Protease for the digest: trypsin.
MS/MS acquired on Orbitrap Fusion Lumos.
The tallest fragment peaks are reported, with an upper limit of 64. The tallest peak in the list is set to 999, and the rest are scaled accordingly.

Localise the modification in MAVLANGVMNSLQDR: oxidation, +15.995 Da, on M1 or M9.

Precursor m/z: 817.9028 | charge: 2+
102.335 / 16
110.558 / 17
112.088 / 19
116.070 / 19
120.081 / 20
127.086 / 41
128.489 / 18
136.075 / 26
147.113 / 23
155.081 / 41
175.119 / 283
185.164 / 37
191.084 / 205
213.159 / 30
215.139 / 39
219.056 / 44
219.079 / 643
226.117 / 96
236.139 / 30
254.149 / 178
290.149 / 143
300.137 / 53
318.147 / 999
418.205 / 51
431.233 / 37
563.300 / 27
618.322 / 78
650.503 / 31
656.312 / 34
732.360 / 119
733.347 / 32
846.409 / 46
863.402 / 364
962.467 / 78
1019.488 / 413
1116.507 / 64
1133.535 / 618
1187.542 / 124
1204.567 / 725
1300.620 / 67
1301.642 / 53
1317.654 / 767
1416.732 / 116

With the modification on M1 there is a fit to b3 at 318.147, y11 at 1204.567 and y12 at 1317.654; with it on M9 there is not. So it is M1: M[+15.9949]AVLANGVMNSLQDR.

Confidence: 99%
Ions assigned:
y1: 175.119
y2: 290.149
y3: 418.205
y5: 618.322
y6: 732.360
y7: 863.402
y8: 962.467
y9: 1019.488
y10: 1133.535
y11: 1204.567
y12: 1317.654
y13: 1416.732
b2: 219.079
b3: 318.147
b4: 431.233
y10-NH3: 1116.507
y11-NH3: 1187.542
y12-NH3: 1300.620
b2-CH4SO: 155.081
b3-CH4SO: 254.149
b3-H2O: 300.137
b7-NH3: 656.312
a2: 191.084
internal VL-CO: 185.164
internal VL: 213.159
imm(R-NH3): 112.088